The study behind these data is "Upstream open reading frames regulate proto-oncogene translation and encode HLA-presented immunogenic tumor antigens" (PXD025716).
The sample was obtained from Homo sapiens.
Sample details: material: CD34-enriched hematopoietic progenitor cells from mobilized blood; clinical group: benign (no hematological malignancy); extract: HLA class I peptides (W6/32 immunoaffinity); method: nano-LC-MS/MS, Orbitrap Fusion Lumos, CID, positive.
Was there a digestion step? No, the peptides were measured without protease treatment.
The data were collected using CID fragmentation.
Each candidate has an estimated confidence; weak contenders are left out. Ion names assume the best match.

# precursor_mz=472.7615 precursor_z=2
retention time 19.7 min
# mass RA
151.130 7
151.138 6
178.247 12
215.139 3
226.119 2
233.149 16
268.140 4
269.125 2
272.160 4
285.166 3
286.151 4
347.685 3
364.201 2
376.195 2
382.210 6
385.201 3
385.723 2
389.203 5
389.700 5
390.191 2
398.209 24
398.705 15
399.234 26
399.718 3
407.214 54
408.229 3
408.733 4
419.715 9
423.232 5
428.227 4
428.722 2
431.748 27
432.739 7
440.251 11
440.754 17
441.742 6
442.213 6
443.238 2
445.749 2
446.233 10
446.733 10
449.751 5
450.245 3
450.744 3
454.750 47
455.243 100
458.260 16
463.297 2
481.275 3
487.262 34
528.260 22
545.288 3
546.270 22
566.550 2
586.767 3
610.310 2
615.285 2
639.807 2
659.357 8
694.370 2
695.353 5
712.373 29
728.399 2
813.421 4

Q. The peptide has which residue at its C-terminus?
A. The residue is leucine or isoleucine (L/I).

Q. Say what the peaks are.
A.
  233.149 y2
  458.260 y4
  408.733 y7(2+)
  285.166 b2
  487.262 b4
  712.373 b6
  813.421 b7
  407.214 b7(2+)
  215.139 y2-18
  440.251 y4-18
  268.140 b2-17
  695.353 b6-17
  347.685 b6-18(2+)
  398.209 b7-18(2+)
  398.705 b7-17(2+)

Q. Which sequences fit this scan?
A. QRTTPQTL (very high, 99%)